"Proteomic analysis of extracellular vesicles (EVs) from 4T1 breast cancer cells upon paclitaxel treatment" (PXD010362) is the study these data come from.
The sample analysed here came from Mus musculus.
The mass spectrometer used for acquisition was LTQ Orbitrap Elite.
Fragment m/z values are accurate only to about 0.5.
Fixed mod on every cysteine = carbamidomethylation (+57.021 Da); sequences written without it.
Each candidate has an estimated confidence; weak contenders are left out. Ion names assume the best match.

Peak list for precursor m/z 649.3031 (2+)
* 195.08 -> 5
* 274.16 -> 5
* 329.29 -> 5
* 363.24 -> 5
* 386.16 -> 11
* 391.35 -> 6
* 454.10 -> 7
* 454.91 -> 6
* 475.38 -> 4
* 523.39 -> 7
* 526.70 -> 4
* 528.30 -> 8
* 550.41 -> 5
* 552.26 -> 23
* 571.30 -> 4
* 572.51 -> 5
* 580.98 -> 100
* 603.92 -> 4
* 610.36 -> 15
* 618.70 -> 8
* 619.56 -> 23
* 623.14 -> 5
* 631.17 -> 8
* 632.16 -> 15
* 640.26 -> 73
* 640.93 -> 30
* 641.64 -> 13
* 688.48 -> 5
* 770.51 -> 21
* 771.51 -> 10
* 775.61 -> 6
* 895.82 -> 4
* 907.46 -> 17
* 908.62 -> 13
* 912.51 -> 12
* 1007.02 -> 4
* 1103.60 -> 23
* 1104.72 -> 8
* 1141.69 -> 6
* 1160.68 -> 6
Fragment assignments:
329.29: y3+
523.39: y5+
610.36: y6+
770.51: y7+
907.46: y8+
1103.60: y10+
552.26: y10++
1160.68: y11+
580.98: y11++
195.08: b2+
391.35: b4+
528.30: b5+
688.48: b6+
775.61: b7+
912.51: b8+
274.16: b3-H2O+
363.24: a4+
386.16: y4+ or y7++
640.26: p-H2O++
771.51: y7+ isotope
1104.72: y10+ isotope
Proposed peptides:
  HGPVHCSHGPGR - 99%
Molecular formula: C53H80N22O15S; Theoretical neutral mass: 1296.5894 Da; Precursor mass error: +1.7 ppm; Share of listed intensity explained: 69%; Protein's organism: Mus musculus; Stretches of unproven order: P3-V4, P10-R12